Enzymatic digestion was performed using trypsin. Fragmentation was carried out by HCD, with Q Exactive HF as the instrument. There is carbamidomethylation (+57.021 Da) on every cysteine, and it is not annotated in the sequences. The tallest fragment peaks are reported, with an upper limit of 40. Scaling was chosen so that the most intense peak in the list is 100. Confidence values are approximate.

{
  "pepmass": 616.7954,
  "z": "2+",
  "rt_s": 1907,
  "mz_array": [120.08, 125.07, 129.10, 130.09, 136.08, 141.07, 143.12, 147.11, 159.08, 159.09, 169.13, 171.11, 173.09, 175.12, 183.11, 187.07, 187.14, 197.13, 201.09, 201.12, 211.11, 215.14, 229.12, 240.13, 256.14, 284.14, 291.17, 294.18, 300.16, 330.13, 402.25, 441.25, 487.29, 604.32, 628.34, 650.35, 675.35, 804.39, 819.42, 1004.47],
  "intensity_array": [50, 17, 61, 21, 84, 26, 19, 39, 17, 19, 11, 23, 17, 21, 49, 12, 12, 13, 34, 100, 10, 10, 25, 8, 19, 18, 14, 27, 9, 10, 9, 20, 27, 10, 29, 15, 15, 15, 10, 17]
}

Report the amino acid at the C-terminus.
Lysine, i.e. K.

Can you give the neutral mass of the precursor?
That works out to 1231.576 Da: (m/z − 1.00728) × 2.

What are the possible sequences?
1) EVAEEAYFFK (confidence 99%)

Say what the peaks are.
120.08: imm F, 129.10: y1-H2O, 130.09: y1-NH3, 136.08: imm Y, 143.12: int VA-CO, 147.11: y1, 171.11: int VA, 173.09: int AE-CO, 201.09: int AE, 201.12: a2, 211.11: b2-H2O, 229.12: b2, 294.18: y2, 300.16: b3, 330.13: int AEE, 441.25: y3, 604.32: y4, 675.35: y5, 804.39: y6, 1004.47: y8